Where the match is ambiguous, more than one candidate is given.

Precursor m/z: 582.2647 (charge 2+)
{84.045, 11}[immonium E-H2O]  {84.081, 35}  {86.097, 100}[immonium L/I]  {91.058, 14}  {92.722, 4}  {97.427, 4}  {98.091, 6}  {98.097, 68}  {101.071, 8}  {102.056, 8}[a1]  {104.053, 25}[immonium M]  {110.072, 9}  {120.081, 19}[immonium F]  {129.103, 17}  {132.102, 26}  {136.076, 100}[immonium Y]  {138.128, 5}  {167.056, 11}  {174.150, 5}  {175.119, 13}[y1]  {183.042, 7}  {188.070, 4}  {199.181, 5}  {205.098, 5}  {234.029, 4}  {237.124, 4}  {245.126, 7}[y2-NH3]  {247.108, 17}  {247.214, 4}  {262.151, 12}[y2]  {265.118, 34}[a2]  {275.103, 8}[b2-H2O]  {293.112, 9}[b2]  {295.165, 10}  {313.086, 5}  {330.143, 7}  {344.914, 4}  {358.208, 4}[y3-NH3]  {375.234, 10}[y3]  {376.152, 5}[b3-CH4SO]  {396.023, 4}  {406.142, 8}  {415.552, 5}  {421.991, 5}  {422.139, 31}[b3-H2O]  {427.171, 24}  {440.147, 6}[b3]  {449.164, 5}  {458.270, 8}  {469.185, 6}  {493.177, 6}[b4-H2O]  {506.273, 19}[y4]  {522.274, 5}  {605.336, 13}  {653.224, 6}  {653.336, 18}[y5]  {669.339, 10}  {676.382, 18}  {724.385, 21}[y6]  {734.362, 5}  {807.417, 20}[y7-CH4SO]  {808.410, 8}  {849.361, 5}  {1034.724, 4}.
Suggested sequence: EYM(+15.99)AFMISR - 0.99
Elemental formula: C51H78N12O15S2 | Precursor mass error: -0.2 ppm | Explained intensity: 53% | Backbone bonds with an ion: 7 of 8 | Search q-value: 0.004 | Source protein: Spectrin alpha chain, non-erythrocytic 1 (SPTAN1, Q13813) | Protein's organism: Homo sapiens | Stretches of unproven order: E1-Y2

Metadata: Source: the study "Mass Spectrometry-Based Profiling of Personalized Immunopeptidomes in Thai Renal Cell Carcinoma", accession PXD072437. Taxonomy: Homo sapiens. The spectra come from peptides that were not subjected to protease digestion. Data were collected on Q Exactive HF.